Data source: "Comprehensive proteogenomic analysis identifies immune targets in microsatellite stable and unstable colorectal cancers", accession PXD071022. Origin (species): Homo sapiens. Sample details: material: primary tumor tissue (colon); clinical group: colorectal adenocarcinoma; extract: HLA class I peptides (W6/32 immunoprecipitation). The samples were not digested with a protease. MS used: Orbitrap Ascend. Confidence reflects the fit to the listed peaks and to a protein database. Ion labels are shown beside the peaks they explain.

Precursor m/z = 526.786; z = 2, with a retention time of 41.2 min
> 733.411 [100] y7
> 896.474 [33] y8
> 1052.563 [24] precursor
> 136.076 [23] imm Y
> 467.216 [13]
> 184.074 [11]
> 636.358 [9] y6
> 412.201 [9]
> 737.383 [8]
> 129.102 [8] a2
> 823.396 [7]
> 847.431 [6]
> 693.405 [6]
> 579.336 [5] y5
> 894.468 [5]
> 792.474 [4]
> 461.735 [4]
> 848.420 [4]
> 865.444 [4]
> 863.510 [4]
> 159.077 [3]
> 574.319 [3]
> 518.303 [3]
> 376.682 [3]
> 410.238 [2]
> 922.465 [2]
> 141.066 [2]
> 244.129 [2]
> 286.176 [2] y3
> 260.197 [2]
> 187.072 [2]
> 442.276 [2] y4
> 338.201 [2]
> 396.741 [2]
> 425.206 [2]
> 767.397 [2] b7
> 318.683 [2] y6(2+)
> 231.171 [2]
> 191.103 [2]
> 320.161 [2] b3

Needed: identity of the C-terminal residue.
L/I (leucine or isoleucine).

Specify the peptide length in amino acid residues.
Residues: 10.

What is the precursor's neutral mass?
First m/z − 1.00728, then × 2: 1051.557 Da.

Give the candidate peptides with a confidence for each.
GVYPGHRPGL
How sure: 0.99